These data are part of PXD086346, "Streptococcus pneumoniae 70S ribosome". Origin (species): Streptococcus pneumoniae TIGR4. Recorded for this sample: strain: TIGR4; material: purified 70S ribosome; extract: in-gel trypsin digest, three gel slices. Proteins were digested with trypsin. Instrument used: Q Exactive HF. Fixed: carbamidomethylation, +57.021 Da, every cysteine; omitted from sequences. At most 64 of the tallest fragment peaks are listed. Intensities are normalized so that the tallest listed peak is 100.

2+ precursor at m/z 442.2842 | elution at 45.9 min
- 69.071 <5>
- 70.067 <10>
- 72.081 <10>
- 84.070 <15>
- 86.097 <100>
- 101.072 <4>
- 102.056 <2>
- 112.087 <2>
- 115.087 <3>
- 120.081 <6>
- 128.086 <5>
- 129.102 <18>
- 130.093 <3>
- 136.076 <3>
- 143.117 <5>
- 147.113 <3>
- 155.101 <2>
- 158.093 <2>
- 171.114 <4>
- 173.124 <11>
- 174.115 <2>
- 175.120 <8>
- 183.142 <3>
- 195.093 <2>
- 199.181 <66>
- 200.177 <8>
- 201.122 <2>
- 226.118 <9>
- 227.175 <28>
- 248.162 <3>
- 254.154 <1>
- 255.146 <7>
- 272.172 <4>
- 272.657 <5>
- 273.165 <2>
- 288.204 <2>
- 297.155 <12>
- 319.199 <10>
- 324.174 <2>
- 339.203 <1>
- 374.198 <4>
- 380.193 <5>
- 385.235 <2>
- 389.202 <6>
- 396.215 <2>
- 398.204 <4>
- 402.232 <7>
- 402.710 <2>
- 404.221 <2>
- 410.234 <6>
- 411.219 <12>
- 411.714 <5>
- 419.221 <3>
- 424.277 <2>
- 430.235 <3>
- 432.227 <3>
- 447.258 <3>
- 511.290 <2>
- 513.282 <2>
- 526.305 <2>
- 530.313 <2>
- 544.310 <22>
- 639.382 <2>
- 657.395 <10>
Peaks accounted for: y(1) (147.11), y(2) (248.16), y(3) (319.20), y(4) (447.26), y(5) (544.31), y(5)++ (272.66), y(6) (657.40), b(2) (227.18), y(1)-H2O (129.10), y(4)-NH3 (430.24), y(5)-H2O (526.31), y(6)-H2O (639.38), a(2) (199.18), internal PQ (226.12), internal PQA (297.16), internal LPQ (339.20), internal PQAT (398.20), P immonium (70.07), L/I immonium (86.10), Q immonium (101.07)
Call: IILPQATK
Assignment confidence: 99%
Calculated mass: 882.5539 Da
Mass error: -0.0 ppm
Share of listed intensity explained: 63%
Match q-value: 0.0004
Neutral mass: 882.554 Da